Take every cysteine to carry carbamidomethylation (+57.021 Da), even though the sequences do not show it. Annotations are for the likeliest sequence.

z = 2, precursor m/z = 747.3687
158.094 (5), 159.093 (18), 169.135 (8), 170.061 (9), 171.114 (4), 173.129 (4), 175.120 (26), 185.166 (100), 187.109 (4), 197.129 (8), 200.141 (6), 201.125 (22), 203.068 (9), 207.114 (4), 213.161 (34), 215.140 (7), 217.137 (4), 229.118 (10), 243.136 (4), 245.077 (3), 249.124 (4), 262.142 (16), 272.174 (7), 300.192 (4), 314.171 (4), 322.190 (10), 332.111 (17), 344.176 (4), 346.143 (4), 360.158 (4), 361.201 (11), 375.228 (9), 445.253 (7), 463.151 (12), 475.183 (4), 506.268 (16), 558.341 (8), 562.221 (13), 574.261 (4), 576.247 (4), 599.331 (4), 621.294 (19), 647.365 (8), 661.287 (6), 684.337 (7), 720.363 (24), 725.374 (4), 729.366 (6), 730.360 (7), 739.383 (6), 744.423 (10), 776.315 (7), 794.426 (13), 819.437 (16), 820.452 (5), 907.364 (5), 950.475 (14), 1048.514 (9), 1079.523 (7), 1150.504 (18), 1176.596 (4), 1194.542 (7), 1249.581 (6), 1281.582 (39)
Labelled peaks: y2 262.142, y3 375.228, y4 506.268, y5 621.294, y6 720.363, y7 819.437, y8 950.475, y9 1079.523, y10 1194.542, y11 1281.582, b2 213.161, b3 300.192, a2 185.166, internal VS 187.109, internal ID-CO 201.125, internal SD 203.068, internal ID 229.118, internal DE 245.077, internal VVD 314.171, internal SDE 332.111, internal VDM 346.143, internal SDEM 463.151
Proposed sequence: LVSDEMVVDMIDK
Conf.: secure, 99%
Modified residues: none; Chemical formula: C63H108N14O23S2; Calculated mass: 1492.7153 Da; Precursor mass error: +5.0 ppm; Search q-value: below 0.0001; Species: Bombyx mori; Order not fixed by the main ion series: L1-V2, D12-K13

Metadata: The sample analysed here came from Bombyx mori. Experimental condition: material: whole animal; time: egg, freshly laid (white); stage: egg. Protease: trypsin. Measured on Orbitrap Exploris 480 (HCD).